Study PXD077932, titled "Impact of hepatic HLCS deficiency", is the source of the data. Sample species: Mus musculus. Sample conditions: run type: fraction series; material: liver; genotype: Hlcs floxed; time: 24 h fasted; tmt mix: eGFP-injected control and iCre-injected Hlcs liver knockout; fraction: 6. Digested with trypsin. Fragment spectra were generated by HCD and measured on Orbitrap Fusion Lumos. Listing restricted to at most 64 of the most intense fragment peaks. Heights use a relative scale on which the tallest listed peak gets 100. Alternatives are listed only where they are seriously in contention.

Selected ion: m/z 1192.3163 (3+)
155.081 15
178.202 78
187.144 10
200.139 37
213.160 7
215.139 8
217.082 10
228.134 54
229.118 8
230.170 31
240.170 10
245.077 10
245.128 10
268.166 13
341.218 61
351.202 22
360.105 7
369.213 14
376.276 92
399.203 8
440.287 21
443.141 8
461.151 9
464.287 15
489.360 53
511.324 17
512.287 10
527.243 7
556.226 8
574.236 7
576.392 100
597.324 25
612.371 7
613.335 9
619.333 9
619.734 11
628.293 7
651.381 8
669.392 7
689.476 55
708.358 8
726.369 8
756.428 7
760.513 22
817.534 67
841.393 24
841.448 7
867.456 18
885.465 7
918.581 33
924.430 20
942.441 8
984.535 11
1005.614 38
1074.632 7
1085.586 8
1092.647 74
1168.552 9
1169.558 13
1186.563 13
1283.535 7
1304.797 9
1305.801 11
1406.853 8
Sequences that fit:
1. NILVATGSEVTPFPGITIDEDTIVSSTGALSLK[TMT6plex] | 99%
Mods: a TMT 6/10/11-plex tag on K33 | Elemental formula: C156[13C]4H265N36[15N]O54 | Calculated monoisotopic mass: 3573.9232 Da | Share of listed intensity explained: 77% | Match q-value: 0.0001 | Protein: Dihydrolipoyl dehydrogenase, mitochondrial (Dld, O08749) | Protein positions: 178-210 | Neutral mass: 3573.927 Da | Residues whose order the peaks leave open: N1-I2, P12-T22, I23-V24
Identified fragments: internal-PG = 155.081; internal-IT-CO = 187.144; a2 = 200.139; internal-LV = 213.160; internal-IT = 215.139; internal-SE = 217.082; b2 = 228.134; internal-EV = 229.118; intact tag = 230.170; internal-DE = 245.077; internal-PF = 245.128; internal-PGI = 268.166; b3 = 341.218; internal-DED = 360.105; internal-PGIT = 369.213; y1 = 376.276; internal-PFPG = 399.203; b4 = 440.287; internal-DEDT = 461.151; y2 = 489.360; b5 = 511.324; internal-PFPGI = 512.287; y3 = 576.392; internal-PGITID = 597.324; b6 = 612.371; internal-PFPGIT = 613.335; b7-H2O = 651.381; b7 = 669.392; y4 = 689.476; b8 = 756.428; y5 = 760.513; y6 = 817.534; b9-H2O = 867.456; b9 = 885.465; y7 = 918.581; b10 = 984.535; y8 = 1005.614; y9-H2O = 1074.632; b11 = 1085.586; y9 = 1092.647; y11 = 1304.797; y11 M+1 = 1305.801